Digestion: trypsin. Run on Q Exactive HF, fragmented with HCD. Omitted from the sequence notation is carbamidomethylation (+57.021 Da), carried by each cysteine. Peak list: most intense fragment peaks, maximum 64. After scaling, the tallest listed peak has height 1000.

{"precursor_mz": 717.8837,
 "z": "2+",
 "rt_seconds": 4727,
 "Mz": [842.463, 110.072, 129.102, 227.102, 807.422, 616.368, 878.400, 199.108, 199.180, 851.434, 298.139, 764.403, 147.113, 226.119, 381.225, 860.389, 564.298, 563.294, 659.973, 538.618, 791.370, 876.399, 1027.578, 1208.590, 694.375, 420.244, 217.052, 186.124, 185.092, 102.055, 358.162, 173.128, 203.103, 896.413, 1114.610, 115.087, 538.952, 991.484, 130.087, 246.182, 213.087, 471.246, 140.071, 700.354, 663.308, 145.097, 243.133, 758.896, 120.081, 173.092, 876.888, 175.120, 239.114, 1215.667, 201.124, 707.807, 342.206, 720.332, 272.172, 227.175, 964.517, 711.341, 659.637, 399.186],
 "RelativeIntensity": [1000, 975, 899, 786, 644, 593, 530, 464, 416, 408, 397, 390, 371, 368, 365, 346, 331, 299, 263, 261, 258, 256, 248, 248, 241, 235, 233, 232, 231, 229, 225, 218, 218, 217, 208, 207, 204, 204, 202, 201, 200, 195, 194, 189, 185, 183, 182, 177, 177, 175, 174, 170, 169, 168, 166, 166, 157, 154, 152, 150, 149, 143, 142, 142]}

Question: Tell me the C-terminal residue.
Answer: Lysine, symbol K.

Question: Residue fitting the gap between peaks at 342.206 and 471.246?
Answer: A difference of 129.040 is observed; it matches glutamate (E), residue mass 129.043.

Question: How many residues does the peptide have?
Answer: Residues: 13.

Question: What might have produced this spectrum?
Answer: {"LLDELSPNTAPHK": "99%"}

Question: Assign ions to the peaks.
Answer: 102.055 (E immonium) | 110.072 (H immonium) | 129.102 (y1-H2O) | 130.087 (y1-NH3) | 147.113 (y1) | 199.180 (a2) | 227.175 (b2) | 342.206 (b3) | 358.162 (internal-LDE) | 381.225 (y3) | 471.246 (b4) | 764.403 (y7) | 851.434 (y8) | 964.517 (y9) | 1208.590 (y11)
Probably co-isolated: ETLEAHGASISGTPEATTSGKPEPVSSVK (4+), giving 246.182 (y2) | 420.244 (y4) | 616.368 (y6) | 842.463 (y8) | 896.413 (b9) | 1027.578 (y10) | 1114.610 (y11)